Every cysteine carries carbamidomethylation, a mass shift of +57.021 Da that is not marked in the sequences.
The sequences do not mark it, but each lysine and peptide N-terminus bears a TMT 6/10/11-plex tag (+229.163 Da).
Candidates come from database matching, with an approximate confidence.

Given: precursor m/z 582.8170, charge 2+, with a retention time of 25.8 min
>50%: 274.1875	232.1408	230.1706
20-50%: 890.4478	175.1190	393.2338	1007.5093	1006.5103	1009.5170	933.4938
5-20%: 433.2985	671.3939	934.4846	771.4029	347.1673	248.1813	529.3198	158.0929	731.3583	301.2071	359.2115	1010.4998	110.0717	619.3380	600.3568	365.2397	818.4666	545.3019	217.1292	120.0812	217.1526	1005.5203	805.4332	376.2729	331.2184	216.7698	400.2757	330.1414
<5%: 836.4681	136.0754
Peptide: AVEAAFN(+0.98)GR
Estimated probability: 0.99
Alternatives: n/a
Modifications: deamidation on N7
Explained intensity: 40%
Backbone bonds with an ion: 8 of 8
Observed mass: 1163.619 Da
Residues whose order the peaks leave open: none
Assignments: 175.1190: y1 | 232.1408: y2 | 347.1673: y3 | 301.2071: b1 | 400.2757: b2 | 529.3198: b3 | 600.3568: b4 | 671.3939: b5 | 818.4666: b6 | 933.4938: b7 | 158.0929: y1-NH3 | 330.1414: y3-NH3 | 120.0812: F immonium | 230.1706: cleaved tag

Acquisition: Species: Rattus norvegicus. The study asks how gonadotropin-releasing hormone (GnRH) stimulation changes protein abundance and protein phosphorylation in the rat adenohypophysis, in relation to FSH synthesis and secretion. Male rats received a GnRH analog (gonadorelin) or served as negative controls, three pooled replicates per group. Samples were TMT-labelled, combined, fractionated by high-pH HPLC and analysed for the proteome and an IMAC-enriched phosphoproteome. Experimental condition: material: adenohypophysis; multiplexed conditions: negative control and GnRH (gonadorelin) treated. The digestion used trypsin. Note that the data were acquired on Q Exactive HF with HCD fragmentation.